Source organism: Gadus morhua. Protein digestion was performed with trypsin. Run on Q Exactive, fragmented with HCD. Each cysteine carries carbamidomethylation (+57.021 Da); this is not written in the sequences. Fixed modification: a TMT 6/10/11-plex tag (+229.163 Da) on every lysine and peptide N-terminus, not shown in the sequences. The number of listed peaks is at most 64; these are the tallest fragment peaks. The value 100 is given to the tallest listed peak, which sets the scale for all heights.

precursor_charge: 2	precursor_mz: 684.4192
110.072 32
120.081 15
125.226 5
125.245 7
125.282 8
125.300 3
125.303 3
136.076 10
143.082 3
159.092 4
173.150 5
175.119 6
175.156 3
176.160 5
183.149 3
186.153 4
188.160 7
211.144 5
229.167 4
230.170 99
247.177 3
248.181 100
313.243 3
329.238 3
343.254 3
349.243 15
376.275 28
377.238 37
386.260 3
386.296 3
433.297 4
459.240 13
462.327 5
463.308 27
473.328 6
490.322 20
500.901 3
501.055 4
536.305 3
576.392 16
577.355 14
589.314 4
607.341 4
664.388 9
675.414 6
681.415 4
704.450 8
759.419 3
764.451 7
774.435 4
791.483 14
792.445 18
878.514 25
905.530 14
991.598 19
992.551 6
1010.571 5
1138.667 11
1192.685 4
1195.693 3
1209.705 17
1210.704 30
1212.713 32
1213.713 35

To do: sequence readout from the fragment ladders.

The precursor, m/z 684.4192 with charge state 2+, has neutral mass 1366.824 Da.

For the y series, read from the C-terminus and start from water plus a proton (19.018):
y1 376.275: +357.257 = K(+229.16)
y2 463.308: +87.033 = S
y3 576.392: +113.084 = L/I
y4 704.450: +128.058 = Q
y5 791.483: +87.033 = S
y6 878.514: +87.031 = S
y7 991.598: +113.084 = L/I
Remainder from the last y ion to MH+: 376.23 = F with the terminal +229.16

b ions read from the N-terminal end; the starting point is a proton (1.007):
b1 377.238: +376.231 = F with the terminal +229.16
b2 490.322: +113.084 = L/I
b3 577.355: +87.033 = S
b4 664.388: +87.033 = S
b5 792.445: +128.057 = Q
b6 905.530: +113.085 = L/I
Taking water and the last b ion from MH+ leaves 444.29 = possibly K(+229.16) + S (order not shown)

The peptide matched here is FLSSQLSK; its mass is calculated as 1366.823 Da. The steps do not tell L from I, so the letters chosen there are not shown by the ladders.

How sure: 99%
Peak annotations: y1 (376.275); y2 (463.308); y3 (576.392); y4 (704.450); y5 (791.483); y6 (878.514); y7 (991.598); b1 (377.238); b2 (490.322); b3 (577.355); b4 (664.388); b5 (792.445); b6 (905.530); b5-H2O (774.435); a1 (349.243); a2 (462.327); a5 (764.451); parent-H2O++ (675.414); immonium F (120.081); intact tag (230.170)